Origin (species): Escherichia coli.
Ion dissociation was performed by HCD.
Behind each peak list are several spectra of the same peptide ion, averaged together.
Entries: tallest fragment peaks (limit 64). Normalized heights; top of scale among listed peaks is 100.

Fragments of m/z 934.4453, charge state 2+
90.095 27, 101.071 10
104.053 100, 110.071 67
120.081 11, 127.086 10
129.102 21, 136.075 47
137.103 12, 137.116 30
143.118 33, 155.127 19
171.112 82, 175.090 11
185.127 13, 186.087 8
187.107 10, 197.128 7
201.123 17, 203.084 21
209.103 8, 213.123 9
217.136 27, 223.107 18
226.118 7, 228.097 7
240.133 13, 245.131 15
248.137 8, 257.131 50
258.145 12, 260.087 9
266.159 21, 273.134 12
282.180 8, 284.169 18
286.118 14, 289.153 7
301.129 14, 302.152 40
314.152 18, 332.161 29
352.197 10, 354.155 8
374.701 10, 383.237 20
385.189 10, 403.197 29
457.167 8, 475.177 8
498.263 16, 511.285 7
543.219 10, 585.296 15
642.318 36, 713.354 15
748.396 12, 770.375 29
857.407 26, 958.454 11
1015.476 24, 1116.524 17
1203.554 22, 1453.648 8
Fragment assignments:
| m/z | ion |
|---|---|
| 104.053 | immonium M |
| 171.112 | b2 |
| 136.075 | immonium Y |
| 302.152 | b3 |
| 642.318 | y6 |
| 143.118 | a2 |
| 137.116 | y1-18 |
| 770.375 | y8 |
| 403.197 | int(AMLS) |
| 332.161 | int(MLS) |
| 217.136 | int(ML-28) |
| 857.407 | y9 |
| 1015.476 | y11 |
| 1203.554 | y13 |
| 203.084 | int(AM) |
| 266.159 | y2-18 |
| 383.237 | y3 |
| 155.127 | y1 |
| 284.169 | y2 |
| 314.152 | int(MLS-18) |
| 201.123 | int(LS) |
| 1116.524 | y12 |
| 498.263 | y4 |
| 713.354 | y7 |
| 585.296 | y5 |
| 245.131 | int(ML) |
| 958.454 | y10 |
| 175.090 | int(AM-28) |
| 260.087 | int(GSD) |
| 186.087 | int(GAG) |
| 1453.648 | y15 |
Ranking:
  VAMLSYSTGTSGAGSDVEK[Label:13C(6)15N(2)], probability 99%
Molecular formula: C71[13C]6H126N18[15N]2O31S
Monoisotopic mass: 1866.8761 Da
Explained intensity: 64%
From protein: Phosphate acetyltransferase (pta, P0A9M8)
Organism: Escherichia coli